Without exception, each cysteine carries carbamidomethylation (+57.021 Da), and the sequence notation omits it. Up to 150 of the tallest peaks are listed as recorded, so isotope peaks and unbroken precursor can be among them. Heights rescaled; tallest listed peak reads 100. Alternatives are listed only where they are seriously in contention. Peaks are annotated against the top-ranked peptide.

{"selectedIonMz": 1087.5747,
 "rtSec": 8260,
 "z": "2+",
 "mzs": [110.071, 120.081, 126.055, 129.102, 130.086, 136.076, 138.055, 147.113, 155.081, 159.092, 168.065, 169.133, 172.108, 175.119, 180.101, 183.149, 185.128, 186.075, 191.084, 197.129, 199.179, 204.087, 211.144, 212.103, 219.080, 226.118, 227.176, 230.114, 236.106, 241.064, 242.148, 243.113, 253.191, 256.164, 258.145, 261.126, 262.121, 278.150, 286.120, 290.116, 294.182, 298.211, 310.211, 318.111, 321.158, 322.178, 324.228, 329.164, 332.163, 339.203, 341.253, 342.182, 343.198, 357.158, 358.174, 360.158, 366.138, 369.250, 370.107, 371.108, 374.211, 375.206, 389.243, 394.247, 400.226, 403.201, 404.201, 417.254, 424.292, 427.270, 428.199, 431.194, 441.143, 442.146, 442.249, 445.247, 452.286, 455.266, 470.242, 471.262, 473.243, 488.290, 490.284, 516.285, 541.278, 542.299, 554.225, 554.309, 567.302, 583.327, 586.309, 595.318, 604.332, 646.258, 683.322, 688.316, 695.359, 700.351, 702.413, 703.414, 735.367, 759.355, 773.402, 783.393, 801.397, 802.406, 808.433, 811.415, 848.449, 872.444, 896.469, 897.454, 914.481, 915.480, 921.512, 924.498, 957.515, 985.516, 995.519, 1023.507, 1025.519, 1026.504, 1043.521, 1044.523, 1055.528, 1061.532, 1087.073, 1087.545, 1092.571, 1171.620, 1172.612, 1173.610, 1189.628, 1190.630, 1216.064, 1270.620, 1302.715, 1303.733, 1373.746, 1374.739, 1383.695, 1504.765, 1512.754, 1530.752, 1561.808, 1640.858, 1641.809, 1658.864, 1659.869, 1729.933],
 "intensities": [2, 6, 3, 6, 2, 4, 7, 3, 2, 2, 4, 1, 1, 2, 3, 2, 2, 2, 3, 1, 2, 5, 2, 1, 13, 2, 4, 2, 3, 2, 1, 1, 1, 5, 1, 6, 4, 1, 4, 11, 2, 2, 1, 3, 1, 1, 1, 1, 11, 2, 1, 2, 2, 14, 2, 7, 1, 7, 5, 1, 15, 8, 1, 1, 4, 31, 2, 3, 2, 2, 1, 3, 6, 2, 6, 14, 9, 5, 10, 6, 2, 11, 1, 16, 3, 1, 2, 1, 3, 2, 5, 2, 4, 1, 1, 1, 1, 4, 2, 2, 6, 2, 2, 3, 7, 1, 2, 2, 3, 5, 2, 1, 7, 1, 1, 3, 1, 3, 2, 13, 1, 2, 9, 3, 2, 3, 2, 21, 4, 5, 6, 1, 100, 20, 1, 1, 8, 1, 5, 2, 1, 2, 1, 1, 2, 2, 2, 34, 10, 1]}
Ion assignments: 147.113: y1, 389.243: y3, 490.284: y4, 604.332: y5, 735.367: y6, 848.449: y7, 995.519: y8, 1092.571: y9, 1189.628: y10, 595.318: y10^2, 1302.715: y11, 1373.746: y12, 1504.765: y13, 1561.808: y14, 1658.864: y15, 227.176: b2, 374.211: b3, 445.247: b4, 516.285: b5, 801.397: b8, 872.444: b9, 985.516: b10, 129.102: y1-H2O, 130.086: y1-NH3, 258.145: y2-H2O, 586.309: y5-H2O, 1171.620: y10-H2O, 1172.612: y10-NH3, 1640.858: y15-H2O, 1641.809: y15-NH3, 310.211: b3-CH4SO, 452.286: b5-CH4SO, 783.393: b8-H2O, 808.433: b9-CH4SO, 199.179: a2, 417.254: a4, 488.290: a5, 773.402: a8, 155.081: internal PG, 183.149: internal IP-CO, 185.128: internal AI, 191.084: internal M(ox)A-CO, 211.144: internal IP, 219.080: internal M(ox)A, 226.118: internal APG, 261.126: internal LM(ox), 286.120: internal PGM, 290.116: internal M(ox)AA, 332.163: internal LM(ox)A, 342.182: internal PPF, 357.158: internal APGM, 403.201: internal LM(ox)AA, 455.266: internal IPPF, 470.242: internal PGMAI, 700.351: internal PPFIMN, 120.081: F immonium, 404.201: internal LM(ox)AA+i, 802.406: b8+i, 1173.610: y10-NH3+i, 1190.630: y10+i, 1374.739: y12+i, 1659.869: y15+i
Proposed peptide: ILM(ox)AAPGMAIPPFIMNTLEK, probability 99%
Matched intensity: 65% | Bond coverage: 17 of 19 | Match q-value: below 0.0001 | Source protein: Sideroflexin-1 (Sfxn1, Q99JR1) | Position in protein: 234-253 | Taxon: Mus musculus

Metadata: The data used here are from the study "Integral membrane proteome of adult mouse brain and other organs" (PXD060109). The sample comes from Mus musculus. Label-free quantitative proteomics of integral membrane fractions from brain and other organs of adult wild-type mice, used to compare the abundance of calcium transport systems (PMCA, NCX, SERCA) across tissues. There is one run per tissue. Experimental condition: genotype: wild type; material: kidney; extract: integral membrane fraction (carbonate-extracted); time: adult. The protease used was trypsin.